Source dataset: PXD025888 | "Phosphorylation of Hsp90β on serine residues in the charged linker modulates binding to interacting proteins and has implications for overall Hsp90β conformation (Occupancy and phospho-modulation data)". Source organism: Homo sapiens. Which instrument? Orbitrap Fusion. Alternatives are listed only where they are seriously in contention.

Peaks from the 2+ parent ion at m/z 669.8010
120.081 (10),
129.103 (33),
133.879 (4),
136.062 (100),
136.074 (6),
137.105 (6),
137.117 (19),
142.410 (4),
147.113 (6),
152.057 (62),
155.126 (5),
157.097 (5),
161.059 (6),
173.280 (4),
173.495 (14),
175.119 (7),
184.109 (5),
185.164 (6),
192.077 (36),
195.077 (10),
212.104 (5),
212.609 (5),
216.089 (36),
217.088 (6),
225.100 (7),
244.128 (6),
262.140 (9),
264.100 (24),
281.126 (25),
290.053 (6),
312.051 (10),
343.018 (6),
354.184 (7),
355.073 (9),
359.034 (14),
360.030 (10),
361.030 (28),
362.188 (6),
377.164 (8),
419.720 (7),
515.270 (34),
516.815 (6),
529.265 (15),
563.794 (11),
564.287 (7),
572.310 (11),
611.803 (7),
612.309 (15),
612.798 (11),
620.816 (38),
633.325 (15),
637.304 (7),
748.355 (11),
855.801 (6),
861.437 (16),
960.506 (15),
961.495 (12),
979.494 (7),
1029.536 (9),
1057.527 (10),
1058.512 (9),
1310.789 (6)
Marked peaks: 262.140 y2, 377.164 y3, 633.325 y5, 748.355 y6, 861.437 y7, 960.506 y8, 212.104 b2, 244.128 y2-H2O, 1029.536 y9-H3PO4, 515.270 y9-H3PO4²⁺, 563.794 y10-H3PO4²⁺, 195.077 b2-NH3, 281.126 b3-H3PO4, 979.494 b9-H3PO4, 184.109 a2, 620.816 precursor-H3PO4²⁺, 564.287 y10-H3PO4²⁺ iso1, 961.495 y8 iso1
Putative peptide: NPS(ph)VIDKQDKD
ID confidence: 99%
Formula: C52H88N15O24P
Precursor mass error: +0.8 ppm
Bonds covered: 7 of 10
Protein match: Complex I assembly factor TIMMDC1, mitochondrial (TIMMDC1, Q9NPL8)
Species: Homo sapiens